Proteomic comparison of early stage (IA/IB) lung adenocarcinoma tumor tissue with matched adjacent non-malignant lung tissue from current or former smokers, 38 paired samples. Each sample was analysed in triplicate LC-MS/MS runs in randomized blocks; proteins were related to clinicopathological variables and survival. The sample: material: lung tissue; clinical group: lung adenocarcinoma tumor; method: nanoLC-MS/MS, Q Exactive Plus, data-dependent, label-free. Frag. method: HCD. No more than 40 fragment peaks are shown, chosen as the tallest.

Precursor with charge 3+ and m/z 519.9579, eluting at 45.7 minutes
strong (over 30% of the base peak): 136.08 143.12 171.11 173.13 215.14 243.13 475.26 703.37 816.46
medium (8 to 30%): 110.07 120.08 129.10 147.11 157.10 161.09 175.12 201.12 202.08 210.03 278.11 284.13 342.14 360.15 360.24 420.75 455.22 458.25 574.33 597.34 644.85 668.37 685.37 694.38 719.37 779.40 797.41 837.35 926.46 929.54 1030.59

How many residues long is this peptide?
It contains 15 residues.

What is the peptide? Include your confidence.
AVVGSNTIIEVN(deam)GKR [secure, 99%]

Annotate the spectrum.
a2 = 143.12, y7 = 816.46, b2 = 171.11, y6 = 703.37, internal TI = 215.14, y4 = 475.26, internal IE = 243.13, y8 = 929.54, y3 = 360.24, internal VG-CO = 129.10, y5 = 574.33, y1 = 175.12, y12++ = 644.85, internal GSNT = 360.15, y9 = 1030.59, y13++ = 694.38, internal VG = 157.10, internal SN = 202.08

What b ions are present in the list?
b2.

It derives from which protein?
Septin-7 (SEPTIN7, Q16181), residues 247 to 261.

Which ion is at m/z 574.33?
The peak at m/z 574.33 is assigned to y5, which represents the last 5 residues (VNGKR), charge 1+.

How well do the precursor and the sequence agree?
m/z (calc) = 519.9580; error = -0.2 ppm.